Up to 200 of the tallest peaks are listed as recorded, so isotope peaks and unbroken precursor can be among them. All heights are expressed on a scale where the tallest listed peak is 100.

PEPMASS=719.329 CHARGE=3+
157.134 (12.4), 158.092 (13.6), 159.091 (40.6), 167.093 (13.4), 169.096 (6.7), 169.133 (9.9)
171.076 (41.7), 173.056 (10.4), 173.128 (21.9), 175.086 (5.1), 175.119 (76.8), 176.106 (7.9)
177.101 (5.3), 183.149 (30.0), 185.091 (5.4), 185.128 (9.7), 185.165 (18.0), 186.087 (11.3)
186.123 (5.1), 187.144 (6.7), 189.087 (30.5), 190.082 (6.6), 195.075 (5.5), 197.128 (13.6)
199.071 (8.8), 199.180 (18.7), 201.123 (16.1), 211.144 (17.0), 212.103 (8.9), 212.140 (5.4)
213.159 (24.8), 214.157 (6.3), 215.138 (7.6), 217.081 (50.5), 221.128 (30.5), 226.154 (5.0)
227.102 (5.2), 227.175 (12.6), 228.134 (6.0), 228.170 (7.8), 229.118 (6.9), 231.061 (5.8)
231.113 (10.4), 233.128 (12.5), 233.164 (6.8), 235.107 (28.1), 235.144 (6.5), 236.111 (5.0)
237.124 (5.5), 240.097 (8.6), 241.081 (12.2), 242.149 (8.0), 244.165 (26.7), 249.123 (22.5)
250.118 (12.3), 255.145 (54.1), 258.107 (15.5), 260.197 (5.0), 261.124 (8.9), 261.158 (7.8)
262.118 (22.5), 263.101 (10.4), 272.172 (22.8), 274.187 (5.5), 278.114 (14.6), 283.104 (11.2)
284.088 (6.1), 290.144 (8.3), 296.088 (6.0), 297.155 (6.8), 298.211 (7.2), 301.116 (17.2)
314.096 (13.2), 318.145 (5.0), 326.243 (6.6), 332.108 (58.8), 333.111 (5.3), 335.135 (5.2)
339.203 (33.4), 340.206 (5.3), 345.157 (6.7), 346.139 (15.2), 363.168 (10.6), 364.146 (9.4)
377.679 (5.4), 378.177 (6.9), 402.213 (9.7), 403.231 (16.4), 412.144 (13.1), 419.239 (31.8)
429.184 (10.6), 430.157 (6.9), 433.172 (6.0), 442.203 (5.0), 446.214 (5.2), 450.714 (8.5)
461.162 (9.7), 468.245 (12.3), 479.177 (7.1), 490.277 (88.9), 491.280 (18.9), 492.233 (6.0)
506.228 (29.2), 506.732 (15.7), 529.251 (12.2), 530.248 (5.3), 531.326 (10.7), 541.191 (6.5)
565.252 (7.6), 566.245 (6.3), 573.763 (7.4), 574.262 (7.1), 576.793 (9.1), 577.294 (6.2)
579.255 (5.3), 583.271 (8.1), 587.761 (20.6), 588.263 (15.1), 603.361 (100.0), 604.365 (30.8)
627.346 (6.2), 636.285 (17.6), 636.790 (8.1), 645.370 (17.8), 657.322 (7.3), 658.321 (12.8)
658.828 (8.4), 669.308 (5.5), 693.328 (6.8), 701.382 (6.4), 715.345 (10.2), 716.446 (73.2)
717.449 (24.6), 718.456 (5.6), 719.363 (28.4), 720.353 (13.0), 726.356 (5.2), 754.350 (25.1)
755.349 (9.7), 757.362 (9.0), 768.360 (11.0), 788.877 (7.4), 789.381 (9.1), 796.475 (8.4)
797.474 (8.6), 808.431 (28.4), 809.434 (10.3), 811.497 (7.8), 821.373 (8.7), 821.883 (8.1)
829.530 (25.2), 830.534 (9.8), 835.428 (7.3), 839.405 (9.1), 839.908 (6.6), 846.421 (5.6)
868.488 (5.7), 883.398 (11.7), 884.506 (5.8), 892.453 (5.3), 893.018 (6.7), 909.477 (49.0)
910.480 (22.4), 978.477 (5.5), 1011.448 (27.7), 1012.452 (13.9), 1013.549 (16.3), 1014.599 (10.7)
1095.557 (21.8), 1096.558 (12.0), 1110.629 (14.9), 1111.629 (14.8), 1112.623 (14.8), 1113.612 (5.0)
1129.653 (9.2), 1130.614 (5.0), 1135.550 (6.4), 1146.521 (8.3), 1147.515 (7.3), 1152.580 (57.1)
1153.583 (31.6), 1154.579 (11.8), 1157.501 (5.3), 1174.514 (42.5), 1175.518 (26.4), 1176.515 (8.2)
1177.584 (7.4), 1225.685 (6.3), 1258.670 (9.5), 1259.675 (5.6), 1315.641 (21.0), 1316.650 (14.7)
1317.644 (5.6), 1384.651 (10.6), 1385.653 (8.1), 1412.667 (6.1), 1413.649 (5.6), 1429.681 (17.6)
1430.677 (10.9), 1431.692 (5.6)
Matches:
  TDDFTFNYGWTYNKLDR - 99%
Modifications: none
Formula: C99H134N24O31
Theoretical neutral mass: 2154.9647 Da
Explained intensity: 28%
Bonds covered: 15 of 16
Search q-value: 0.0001
Protein: Outer membrane protein assembly factor BamA (bamA, P0A942)
Protein positions: 567-583
Order taken from the database: T1-D2
Ions assigned: y_1 = 175.119 | y_2 = 290.144 | y_3 = 403.231 | y_4 = 531.326 | y_5 = 645.370 | y_6 = 808.431 | y_7 = 909.477 | y_8 = 1095.557 | y_9 = 1152.580 | y_9^2 = 576.793 | y_10 = 1315.641 | y_10^2 = 658.321 | y_11 = 1429.681 | y_11^2 = 715.345 | y_12^2 = 788.877 | y_13^2 = 839.405 | b_2 = 217.081 | b_3 = 332.108 | b_4 = 479.177 | y_1-17 = 158.092 | y_7-17 = 892.453 | y_9-17 = 1135.550 | y_11-17 = 1412.667 | b_2-18 = 199.071 | b_3-18 = 314.096 | b_4-18 = 461.162 | a_2 = 189.087 | int(NYG) = 335.135 | int(GWT) = 345.157 | int(TFN) = 363.168 | Imm-W = 159.091 | b_3 M+1 = 333.111 | y_9^2 M+1 = 577.294 | y_10^2 M+1 = 658.828 | y_12^2 M+1 = 789.381 | y_6 M+1 = 809.434 | y_13^2 M+1 = 839.908 | y_7 M+1 = 910.480 | y_8 M+1 = 1096.558 | y_9 M+1 = 1153.583 | y_9 M+2 = 1154.579 | y_10 M+1 = 1316.650 | y_10 M+2 = 1317.644 | y_11 M+1 = 1430.677 | y_11 M+2 = 1431.692

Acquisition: The biological material was derived from Escherichia coli. Proteolysis was carried out with trypsin. Setup: Q Exactive, HCD.